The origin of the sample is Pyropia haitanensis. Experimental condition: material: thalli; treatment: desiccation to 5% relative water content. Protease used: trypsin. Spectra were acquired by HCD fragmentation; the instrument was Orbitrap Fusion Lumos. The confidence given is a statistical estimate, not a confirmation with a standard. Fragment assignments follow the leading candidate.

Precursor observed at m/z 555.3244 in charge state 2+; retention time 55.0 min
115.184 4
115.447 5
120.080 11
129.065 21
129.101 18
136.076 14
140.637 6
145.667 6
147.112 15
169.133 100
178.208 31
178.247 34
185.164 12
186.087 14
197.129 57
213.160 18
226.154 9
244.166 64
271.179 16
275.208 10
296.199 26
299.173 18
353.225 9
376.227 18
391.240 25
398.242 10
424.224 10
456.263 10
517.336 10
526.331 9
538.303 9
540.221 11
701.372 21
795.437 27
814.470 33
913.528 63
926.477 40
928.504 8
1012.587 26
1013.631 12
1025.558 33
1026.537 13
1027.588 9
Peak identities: [(147.112, "y1"), (244.166, "y2"), (391.240, "y3"), (538.303, "y4"), (701.372, "y5"), (913.528, "y7"), (1012.587, "y8"), (197.129, "b2"), (296.199, "b3"), (129.101, "y1-H2O"), (226.154, "y2-H2O"), (169.133, "a2"), (185.164, "internal-VL-CO"), (213.160, "internal-VL"), (376.227, "internal-VLY"), (424.224, "internal-LYF"), (120.080, "F immonium"), (136.076, "Y immonium")]
Top candidate: PVVLYFFPK 0.99
Modified residues: none | Molecular formula: C59H84N10O11 | Calculated mass: 1108.6321 Da | Mass error: +1.9 ppm | Explained intensity: 56% | Bonds covered: 8 of 8 | Protein match: Uncharacterized protein (I4F81_012605, A0ACC3CJ65) | Neutral mass: 1108.634 Da | Order not shown by the fragments: none